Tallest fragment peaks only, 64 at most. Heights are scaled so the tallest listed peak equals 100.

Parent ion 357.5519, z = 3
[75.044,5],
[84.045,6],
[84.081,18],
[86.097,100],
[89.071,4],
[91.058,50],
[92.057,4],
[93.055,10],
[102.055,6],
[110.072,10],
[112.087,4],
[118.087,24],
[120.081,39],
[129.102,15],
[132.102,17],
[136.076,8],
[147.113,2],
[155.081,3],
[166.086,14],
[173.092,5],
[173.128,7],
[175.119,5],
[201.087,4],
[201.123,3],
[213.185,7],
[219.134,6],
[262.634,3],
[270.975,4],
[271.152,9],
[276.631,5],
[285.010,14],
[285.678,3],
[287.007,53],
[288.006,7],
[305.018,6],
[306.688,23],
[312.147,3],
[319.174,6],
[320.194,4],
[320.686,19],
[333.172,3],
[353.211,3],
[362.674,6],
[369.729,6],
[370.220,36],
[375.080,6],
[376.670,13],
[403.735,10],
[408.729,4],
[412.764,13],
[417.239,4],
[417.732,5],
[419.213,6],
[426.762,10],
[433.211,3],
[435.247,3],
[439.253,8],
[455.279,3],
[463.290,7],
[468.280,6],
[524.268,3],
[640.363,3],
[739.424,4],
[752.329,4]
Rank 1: RRNNVVITV - 0.99
Precursor mass error: -1.6 ppm
Bonds covered: 5 of 8
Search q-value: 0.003
Protein: CD109 antigen (CD109, Q6YHK3)
Position in protein: 385-393
Neutral mass: 1069.634 Da
Labelled peaks: imm L/I at 86.097 | b6++ at 370.220 | y1 at 118.087 | b5++ at 320.686 | b7++ at 426.762 | b4++ at 271.152 | b8-H2O++ at 468.280 | y2 at 219.134 | imm R-NH3 at 112.087 | b5 at 640.363 | y2-H2O at 201.123 | b4-NH3 at 524.268

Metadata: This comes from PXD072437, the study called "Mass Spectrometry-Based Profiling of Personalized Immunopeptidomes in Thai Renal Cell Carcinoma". Species: Homo sapiens. Sample conditions: material: kidney tumour tissue; clinical group: renal cell carcinoma; extract: HLA class I immunopeptides (W6/32 immunoprecipitation); fraction: 1. Digestion enzyme: none used. MS used: Q Exactive HF.